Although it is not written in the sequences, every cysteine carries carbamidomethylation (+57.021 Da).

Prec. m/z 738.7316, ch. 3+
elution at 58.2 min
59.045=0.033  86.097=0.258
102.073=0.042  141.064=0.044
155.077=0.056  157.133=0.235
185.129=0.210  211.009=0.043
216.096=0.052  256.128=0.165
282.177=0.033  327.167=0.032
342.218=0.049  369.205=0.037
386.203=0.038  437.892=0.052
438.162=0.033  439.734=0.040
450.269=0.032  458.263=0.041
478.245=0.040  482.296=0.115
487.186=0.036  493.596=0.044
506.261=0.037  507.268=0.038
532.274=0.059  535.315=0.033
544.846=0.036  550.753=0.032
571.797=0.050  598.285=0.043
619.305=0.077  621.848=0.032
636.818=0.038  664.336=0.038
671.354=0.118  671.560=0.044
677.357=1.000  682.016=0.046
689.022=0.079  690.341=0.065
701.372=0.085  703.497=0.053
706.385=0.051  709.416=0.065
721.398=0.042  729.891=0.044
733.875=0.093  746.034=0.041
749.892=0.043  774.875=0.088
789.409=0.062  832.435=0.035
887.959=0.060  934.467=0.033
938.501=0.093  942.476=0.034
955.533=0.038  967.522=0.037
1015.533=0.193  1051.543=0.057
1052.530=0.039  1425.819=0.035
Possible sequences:
1) IAPGTLLGTTHTYVVASGAQEK, 0.90
Molecular formula: C98H160N26O32
Calculated mass: 2213.1692 Da
Explained intensity: 60%
Backbone bonds with an ion: 10 of 21
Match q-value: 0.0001
Precursor neutral mass: 2213.173 Da
Assignments:
y5: 532.27
y6: 619.31
y7: 690.34
y8: 789.41
y10: 1051.54
y15++: 774.88
y17++: 887.96
y18++: 938.50
y20++: 1015.53
y20+++: 677.36
b2: 185.13
b3: 282.18
y3-H2O: 386.20
y12-NH3++: 636.82
b6-H2O: 535.32
a2: 157.13
int(ASG): 216.10
int(PGT): 256.13
int(APGT): 327.17
int(PGTLL): 482.30
immonium L/I: 86.10

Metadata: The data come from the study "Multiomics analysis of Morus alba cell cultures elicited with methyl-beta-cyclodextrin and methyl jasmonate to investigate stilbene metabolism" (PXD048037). Taxon: Morus alba. Proteins were proteolysed with trypsin. Mass spectrometer: 6550 iFunnel Q-TOF LC/MS. Fragmentation method: CID.